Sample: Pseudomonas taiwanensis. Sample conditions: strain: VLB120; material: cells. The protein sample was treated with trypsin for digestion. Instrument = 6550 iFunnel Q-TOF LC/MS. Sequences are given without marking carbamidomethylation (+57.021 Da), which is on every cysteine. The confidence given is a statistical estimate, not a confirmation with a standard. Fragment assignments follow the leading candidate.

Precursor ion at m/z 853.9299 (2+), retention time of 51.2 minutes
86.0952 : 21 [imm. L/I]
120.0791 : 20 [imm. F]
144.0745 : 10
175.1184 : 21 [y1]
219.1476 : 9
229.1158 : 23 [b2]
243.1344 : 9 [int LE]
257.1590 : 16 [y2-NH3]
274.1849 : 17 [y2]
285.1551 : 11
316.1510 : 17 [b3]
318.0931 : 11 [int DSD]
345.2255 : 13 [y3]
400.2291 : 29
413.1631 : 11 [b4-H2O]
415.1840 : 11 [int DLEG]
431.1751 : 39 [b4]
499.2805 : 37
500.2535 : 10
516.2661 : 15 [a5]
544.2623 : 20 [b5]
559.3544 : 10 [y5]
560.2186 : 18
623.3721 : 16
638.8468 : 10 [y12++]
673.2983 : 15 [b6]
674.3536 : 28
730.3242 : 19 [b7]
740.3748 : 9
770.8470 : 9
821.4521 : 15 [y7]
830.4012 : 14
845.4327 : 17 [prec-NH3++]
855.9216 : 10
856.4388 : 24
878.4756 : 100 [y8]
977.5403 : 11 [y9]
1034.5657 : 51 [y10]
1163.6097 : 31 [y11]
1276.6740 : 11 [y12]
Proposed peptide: LDSDLEGVGFDTLAVR
Confidence: almost certain
PTMs: none | Monoisotopic mass: 1705.8523 Da | Protein match: O-succinylhomoserine sulfhydrylase (metZ, A0A7L9G9N2) | Location: 10-25